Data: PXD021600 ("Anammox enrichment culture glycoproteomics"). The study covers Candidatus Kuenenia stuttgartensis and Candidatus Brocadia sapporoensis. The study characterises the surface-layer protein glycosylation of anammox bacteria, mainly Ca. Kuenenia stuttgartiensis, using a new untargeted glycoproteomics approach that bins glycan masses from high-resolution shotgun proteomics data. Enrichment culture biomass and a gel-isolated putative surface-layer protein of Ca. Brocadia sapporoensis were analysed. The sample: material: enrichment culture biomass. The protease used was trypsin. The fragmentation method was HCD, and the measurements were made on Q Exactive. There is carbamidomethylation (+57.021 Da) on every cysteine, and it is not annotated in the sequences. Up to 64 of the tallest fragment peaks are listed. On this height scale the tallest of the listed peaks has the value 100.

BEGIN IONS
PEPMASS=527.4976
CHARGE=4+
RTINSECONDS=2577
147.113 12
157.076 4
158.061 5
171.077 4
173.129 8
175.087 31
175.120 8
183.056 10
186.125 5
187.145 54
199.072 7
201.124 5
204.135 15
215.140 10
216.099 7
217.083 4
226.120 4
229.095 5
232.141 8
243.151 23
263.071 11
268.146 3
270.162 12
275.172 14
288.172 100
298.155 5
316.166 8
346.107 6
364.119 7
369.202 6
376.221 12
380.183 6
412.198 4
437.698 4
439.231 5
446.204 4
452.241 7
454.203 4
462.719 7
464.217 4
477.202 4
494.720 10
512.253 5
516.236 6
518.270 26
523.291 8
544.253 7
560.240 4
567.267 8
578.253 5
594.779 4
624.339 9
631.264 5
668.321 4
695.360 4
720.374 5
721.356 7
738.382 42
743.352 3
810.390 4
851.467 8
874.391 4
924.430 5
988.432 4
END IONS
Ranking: {"TLM[Oxidation]DTINNTVNDKDM[Oxidation]HGR": "99%"}
Calculated mass: 2105.9470 Da; Error: +6.8 ppm; Explained intensity: 31%; Neutral mass: 2105.961 Da
Identified fragments: y1+ = 175.12 | a2+ = 187.15 | b2+ = 215.14 | y2+ = 232.14 | int(M[Oxidation]DT-H2O) = 346.11 | int(M[Oxidation]DT) = 364.12 | y3+ = 369.20 | y6++ = 380.18 | y7++ = 437.70 | y4-CH4SO+ = 452.24 | y8-CH4SO++ = 462.72 | b4+ = 477.20 | y8++ = 494.72 | y9-CH4SO++ = 512.25 | y4+ = 516.24 | y9++ = 544.25 | b5-H2O+ = 560.24 | y5-CH4SO+ = 567.27 | b5+ = 578.25 | y10++ = 594.78 | y5+ = 631.26 | y6-CH4SO+ = 695.36 | y7-CH4SO+ = 810.39 | y7+ = 874.39 | y8-CH4SO+ = 924.43 | y8+ = 988.43